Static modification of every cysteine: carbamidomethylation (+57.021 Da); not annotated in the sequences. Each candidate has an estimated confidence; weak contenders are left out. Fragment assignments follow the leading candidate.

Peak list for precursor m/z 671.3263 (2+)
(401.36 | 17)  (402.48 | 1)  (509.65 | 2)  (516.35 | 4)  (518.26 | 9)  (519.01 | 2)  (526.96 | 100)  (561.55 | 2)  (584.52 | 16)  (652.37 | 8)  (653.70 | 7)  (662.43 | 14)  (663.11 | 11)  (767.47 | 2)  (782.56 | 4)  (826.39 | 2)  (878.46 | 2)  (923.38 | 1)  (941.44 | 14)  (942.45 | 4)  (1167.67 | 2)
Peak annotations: y3 +LLR at 401.36, y4 +D at 516.35, y6 +HE at 782.56, y8++ +NR at 526.96, b7 at 826.39, b8 +D at 941.44, b8-H2O at 923.38, y9++ or b10++ at 584.52, prec-H2O++ at 662.43, prec-NH3++ at 663.11, y3 13C at 402.48, b8 13C at 942.45
First choice: SSN(+0.98)NRHEDLLR (confidence 90%); or SSNN(+0.98)RHEDLLR (confidence 5%)
Too few site-determining ions to place the modification firmly.
Modifications: deamidation on N3
Precursor error: -3.9 ppm
Explained intensity: 84%
Backbone bonds with an ion: 4 of 10
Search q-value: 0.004

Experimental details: The sample originates from Arabidopsis thaliana. Recombinant protein incubated with ATP, separated by SDS-PAGE, in-gel tryptic digestion, LC-MS/MS on an LTQ Orbitrap. Recorded for this sample: material: recombinant phototropin2 protein; genotype: kinase-dead Phot2 (Phot2-DN). For digestion, trypsin was used. Data were collected with CID fragmentation on LTQ Orbitrap. Fragment masses are of low resolution, good to about 0.5 m/z.